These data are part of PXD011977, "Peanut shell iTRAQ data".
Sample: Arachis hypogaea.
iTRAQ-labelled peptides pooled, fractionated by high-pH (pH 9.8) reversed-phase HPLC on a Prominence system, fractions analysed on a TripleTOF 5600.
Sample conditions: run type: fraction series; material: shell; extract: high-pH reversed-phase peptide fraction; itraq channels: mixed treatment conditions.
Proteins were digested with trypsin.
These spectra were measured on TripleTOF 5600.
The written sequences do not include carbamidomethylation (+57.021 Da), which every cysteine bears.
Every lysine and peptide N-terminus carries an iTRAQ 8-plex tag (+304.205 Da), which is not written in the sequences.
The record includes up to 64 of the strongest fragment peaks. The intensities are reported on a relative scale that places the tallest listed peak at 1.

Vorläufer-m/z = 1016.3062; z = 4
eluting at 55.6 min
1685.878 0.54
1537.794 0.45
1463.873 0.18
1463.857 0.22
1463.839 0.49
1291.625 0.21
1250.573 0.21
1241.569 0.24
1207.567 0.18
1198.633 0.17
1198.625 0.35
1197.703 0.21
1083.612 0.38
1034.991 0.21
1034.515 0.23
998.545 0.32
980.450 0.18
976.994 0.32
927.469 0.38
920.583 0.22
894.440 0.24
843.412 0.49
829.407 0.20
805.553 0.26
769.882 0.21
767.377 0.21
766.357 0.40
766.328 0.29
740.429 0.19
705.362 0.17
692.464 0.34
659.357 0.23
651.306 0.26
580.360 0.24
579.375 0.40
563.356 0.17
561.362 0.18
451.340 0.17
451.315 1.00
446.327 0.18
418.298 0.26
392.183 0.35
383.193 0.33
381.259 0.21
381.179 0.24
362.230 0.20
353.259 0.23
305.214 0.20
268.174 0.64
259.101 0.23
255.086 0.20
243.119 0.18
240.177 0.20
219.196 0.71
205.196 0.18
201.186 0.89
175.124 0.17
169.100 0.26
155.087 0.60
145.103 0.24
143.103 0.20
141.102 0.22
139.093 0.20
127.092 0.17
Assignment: GSSDDKPNEFPAVDTEDSVPGILYDLLQK
P(correct): 90%
Calculated mass: 4061.1249 Da | Error: +17.4 ppm | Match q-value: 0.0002 | Order not fixed by the main ion series: S2-D5, P7-F10, P11-A12, T15-V19, P20-Y24
Ion assignments: 451.315: y(1) | 1685.878: b(10) | 579.375: y(2) | 766.357: b(5) | 927.469: b(12)^2 | 392.183: int. LYD | 692.464: y(3) | 383.193: int. PAVD | 976.994: b(13)^2 | 805.553: y(4) | 1034.515: b(14)^2 | 920.583: y(5) | 1291.625: b(19)-NH3^2 | 362.230: b(1) | 305.214: whole tag | 1463.873: y(10) | 561.362: y(2)-H2O | 1198.633: b(6)